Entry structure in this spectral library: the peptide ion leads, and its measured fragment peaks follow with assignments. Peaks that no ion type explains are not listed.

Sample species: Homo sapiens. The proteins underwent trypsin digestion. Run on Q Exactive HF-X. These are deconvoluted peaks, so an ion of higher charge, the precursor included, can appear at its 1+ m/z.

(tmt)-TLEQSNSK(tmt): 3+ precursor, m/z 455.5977
101.071	20	Imm-Q
102.055	19	Imm-E
230.170	100	whole tag
303.223	8	a1
331.218	50	b1
376.275	55	y1
416.306	14	a2
444.302	71	b2
463.307	50	y2
545.348	16	a3
560.323	18	y3-17
573.344	69	b3
577.351	41	y3
647.355	12	y4-17
664.383	12	y4
701.402	15	b4
Posterior probability: 99%

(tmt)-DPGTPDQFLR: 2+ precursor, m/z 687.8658
101.071	7	Imm-Q
112.087	7	Imm-R-17
120.081	17	Imm-F
158.093	11	y1-17
175.119	55	y1
213.087	6	internal-PD
230.170	100	whole tag
341.145	10	internal-PDQ
345.197	77	b1
563.330	46	y4
572.326	6	a4
600.320	21	b4
775.411	8	y6
812.400	19	b6
940.459	9	b7
1030.531	100	y9
Posterior probability: 99%

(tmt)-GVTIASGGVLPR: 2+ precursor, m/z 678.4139
158.092	5	y1-17
175.119	22	y1
216.098	6	internal-ASG
230.170	26	whole tag
255.145	17	y2-17
272.172	9	y2
287.191	11	b1
358.265	13	a2
386.260	25	b2
487.308	9	b3
582.381	12	b4-18
600.392	6	b4
653.418	10	b5-18
671.429	7	b5
756.436	6	y8
872.504	19	b8
970.568	7	y10
971.573	12	b9
1355.821	100	p
Posterior probability: 99%